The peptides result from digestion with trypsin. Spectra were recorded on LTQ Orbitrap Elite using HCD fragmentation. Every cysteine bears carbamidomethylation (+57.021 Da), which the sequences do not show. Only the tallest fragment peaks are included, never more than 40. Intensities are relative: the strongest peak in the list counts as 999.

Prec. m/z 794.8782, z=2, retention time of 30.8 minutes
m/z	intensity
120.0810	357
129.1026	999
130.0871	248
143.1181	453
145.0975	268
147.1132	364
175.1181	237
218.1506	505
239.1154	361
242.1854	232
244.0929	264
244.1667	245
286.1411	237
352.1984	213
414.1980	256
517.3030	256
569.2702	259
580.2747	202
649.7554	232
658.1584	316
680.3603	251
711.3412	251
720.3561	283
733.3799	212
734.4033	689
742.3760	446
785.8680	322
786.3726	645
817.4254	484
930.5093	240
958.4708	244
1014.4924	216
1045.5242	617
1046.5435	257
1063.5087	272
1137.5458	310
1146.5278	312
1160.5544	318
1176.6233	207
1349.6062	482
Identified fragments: 129.1026 [y1-H2O], 130.0871 [y1-NH3], 147.1132 [y1], 218.1506 [y2], 244.0929 [b2], 517.3030 [y5], 680.3603 [y6], 785.8680 [precursor-H2O 2+], 786.3726 [precursor-NH3 2+], 817.4254 [y7], 930.5093 [y8], 1045.5242 [y9]
Peptide: ENNWDLHYGEIAK, probability 0.90
Precursor error: +6.3 ppm | Share of listed intensity explained: 38% | Backbone bonds with an ion: 8 of 12 | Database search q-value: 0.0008 | Precursor neutral mass: 1587.742 Da | Order not fixed by the main ion series: E1-N2, N3-W4, G9-I11